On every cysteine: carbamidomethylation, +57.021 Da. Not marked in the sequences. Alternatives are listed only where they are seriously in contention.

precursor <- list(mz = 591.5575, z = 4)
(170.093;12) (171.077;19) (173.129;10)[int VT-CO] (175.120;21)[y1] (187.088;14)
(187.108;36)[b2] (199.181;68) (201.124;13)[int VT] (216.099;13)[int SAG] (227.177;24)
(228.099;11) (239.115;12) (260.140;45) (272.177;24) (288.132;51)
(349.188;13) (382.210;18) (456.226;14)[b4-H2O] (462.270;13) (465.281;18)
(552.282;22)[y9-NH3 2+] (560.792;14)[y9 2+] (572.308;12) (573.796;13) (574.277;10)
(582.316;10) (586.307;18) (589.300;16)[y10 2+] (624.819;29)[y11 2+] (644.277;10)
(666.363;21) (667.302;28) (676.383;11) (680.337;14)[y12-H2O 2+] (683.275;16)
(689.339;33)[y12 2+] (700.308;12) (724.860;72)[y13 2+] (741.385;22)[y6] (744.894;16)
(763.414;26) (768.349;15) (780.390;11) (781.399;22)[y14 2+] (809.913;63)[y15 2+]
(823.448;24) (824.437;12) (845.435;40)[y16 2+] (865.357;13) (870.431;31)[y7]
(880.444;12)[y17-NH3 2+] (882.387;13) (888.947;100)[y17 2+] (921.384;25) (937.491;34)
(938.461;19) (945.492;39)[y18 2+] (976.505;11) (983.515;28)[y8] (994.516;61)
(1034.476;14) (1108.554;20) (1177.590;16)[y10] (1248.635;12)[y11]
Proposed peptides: {"SVTWISAGLAEAGHLEGHCLVR": 0.99}
Elemental formula: C103H163N31O31S | Precursor mass error: +6.6 ppm | Explained intensity: 46% | Bonds covered: 15 of 21 | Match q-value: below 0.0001 | Taxon: Homo sapiens | Measured neutral mass: 2362.201 Da

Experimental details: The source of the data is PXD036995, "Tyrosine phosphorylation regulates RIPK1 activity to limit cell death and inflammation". Organism(s): Homo sapiens. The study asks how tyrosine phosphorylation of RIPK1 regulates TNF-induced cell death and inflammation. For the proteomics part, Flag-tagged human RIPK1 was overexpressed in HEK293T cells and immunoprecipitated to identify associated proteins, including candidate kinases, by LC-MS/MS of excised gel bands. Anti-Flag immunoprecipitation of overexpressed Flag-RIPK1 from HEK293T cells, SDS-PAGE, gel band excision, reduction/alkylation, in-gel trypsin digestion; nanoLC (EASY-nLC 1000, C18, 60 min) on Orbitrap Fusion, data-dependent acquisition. Recorded for this sample: strain: HEK293T; material: cells; genotype: overexpression of Flag-tagged human RIPK1; treatment: anti-Flag pull-down of Flag-RIPK1; extract: anti-Flag immunoprecipitate, in-gel tryptic digest. The proteins had been digested by trypsin. MS2 spectra: HCD, acquired on Orbitrap Fusion.